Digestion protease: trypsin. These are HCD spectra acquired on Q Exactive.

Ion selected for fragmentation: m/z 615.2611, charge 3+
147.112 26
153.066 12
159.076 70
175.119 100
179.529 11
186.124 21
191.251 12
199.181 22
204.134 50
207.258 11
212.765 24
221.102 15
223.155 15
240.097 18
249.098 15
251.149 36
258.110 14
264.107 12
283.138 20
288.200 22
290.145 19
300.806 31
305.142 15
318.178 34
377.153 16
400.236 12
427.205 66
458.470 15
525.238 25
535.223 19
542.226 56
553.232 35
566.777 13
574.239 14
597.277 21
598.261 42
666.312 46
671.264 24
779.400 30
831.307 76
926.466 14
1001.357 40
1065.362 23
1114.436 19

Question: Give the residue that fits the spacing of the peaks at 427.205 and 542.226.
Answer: The gap comes to 115.021. The residue that fits is aspartate (D), residue mass 115.027.

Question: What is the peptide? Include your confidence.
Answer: SAEQHLISM(+15.99)C(+57.02)EDHDR (99%)

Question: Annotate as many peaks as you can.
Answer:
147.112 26 n/a
153.066 12 n/a
159.076 70 b2
175.119 100 y1
179.529 11 n/a
186.124 21 n/a
191.251 12 n/a
199.181 22 n/a
204.134 50 n/a
207.258 11 n/a
212.765 24 n/a
221.102 15 n/a
223.155 15 internal HL-CO
240.097 18 n/a
249.098 15 n/a
251.149 36 internal HL
258.110 14 n/a
264.107 12 n/a
283.138 20 n/a
288.200 22 n/a
290.145 19 y2
300.806 31 n/a
305.142 15 n/a
318.178 34 n/a
377.153 16 n/a
400.236 12 n/a
427.205 66 y3
458.470 15 n/a
525.238 25 a5
535.223 19 b5-H2O
542.226 56 y4
553.232 35 b5
566.777 13 n/a
574.239 14 n/a
597.277 21 n/a
598.261 42 n/a
666.312 46 b6
671.264 24 y5
779.400 30 b7
831.307 76 y6
926.466 14 n/a
1001.357 40 n/a
1065.362 23 y8
1114.436 19 n/a

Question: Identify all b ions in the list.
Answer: b2, b5, b6 and b7.

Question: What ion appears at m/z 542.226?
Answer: The peak at m/z 542.226 is y4: the last 4 residues (DHDR), charge 1+.